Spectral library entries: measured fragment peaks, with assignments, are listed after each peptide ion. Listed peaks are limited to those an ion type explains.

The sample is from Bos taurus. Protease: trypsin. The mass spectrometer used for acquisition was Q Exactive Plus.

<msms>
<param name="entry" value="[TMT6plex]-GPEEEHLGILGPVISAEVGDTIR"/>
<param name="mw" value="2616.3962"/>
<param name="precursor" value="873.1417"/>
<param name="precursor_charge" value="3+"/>
<x>102.06 110.07 155.08 158.09 159.08 169.13 175.12 197.13 199.11 201.12 227.10 230.17 251.15 254.15 267.11 284.20 287.19 288.12 288.20 308.17 310.21 367.23 389.25 445.71 454.72 502.25 511.26 513.28 530.77 539.77 561.30 596.31 614.33 642.33 652.86 660.37 681.37 743.38 771.37 779.42 789.41 860.45 880.43 908.43 947.48 1021.51 1060.56 1078.54 1159.63 1191.62 1256.68 1304.70 1313.70 1426.79 1539.86 1596.88</x>
<relInt>50 842 60 19 22 115 136 81 34 18 69 193 21 41 24 22 32 22 22 20 19 24 191 78 856 24 220 66 28 999 39 236 29 155 70 88 78 97 539 34 41 62 37 146 194 26 140 61 35 26 230 23 350 157 19 72</relInt>
<assignment>"Imm-E" "Imm-H" "int GP" "y1-NH3+" "int SA" "int PV-CO" "y1+" "int PV" "int PE-CO" "int IS" "int PE" "cleaved tag" "int HL" "int GPV" "int EH" "int LGI" "b1+" "int SAE" "y2+" "int HLG" "int PVI" "int LGPV" "y3+" "b6-H2O++" "b6++" "b7-H2O++" "b7++" "b3+" "b8-H2O++" "b8++" "y5+" "b9++" "a4+" "b4+" "b10++" "y6+" "b11++" "a5+" "b5+" "b13++" "y7+" "y8+" "a6+" "b6+" "y9+" "b7+" "y10+" "b8+" "y11+" "b9+" "y12+" "b10+" "y13+" "y14+" "y15+" "y16+"</assignment>
</msms>
Estimated confidence: 99%

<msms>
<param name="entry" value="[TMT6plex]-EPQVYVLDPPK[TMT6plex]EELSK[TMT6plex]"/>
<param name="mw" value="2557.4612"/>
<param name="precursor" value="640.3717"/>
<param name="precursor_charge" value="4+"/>
<x>101.07 102.06 136.08 185.16 201.12 213.16 226.12 230.17 235.14 263.14 325.18 328.19 331.22 359.21 376.27 456.26 462.62 463.31 556.33 576.39 584.32 596.37 644.90 655.40 683.39 693.42 705.44 750.94 807.47 818.46 834.47 846.45 857.00 923.54 945.52 1173.64</x>
<relInt>19 29 821 31 17 14 44 352 75 43 28 15 43 176 128 30 162 97 51 43 349 51 260 104 457 999 21 39 30 37 28 232 15 18 62 16</relInt>
<assignment>"Imm-Q" "Imm-E" "Imm-Y" "int VL-CO" "int LS" "int VL" "int PQ" "cleaved tag" "int VY-CO" "int VY" "int PQV" "int VLD" "a1+" "b1+" "y1+" "b2+" "y8+++" "y2+" "a3+" "y3+" "b3+" "y6++" "y7++" "a4+" "b4+" "y8++" "y4+" "y9++" "y10++" "a5+" "y5+" "b5+" "y11++" "int PPK[TMT6plex]EEL" "b6+" "b8+"</assignment>
</msms>
Estimated confidence: 99%

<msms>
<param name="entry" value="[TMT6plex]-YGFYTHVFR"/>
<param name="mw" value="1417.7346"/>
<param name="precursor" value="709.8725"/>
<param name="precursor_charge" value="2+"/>
<x>110.07 112.09 120.08 136.08 158.09 175.12 230.17 305.16 322.19 393.23 450.25 597.32 760.38 843.42 861.43 1026.52 1097.56</x>
<relInt>960 62 116 215 61 328 999 45 44 84 62 65 71 38 146 40 45</relInt>
<assignment>"Imm-H" "Imm-R-NH3" "Imm-F" "Imm-Y" "y1-NH3+" "y1+" "cleaved tag" "y2-NH3+" "y2+" "b1+" "b2+" "b3+" "b4+" "b5-H2O+" "b5+" "y8+" "b7+"</assignment>
</msms>
Estimated confidence: 99%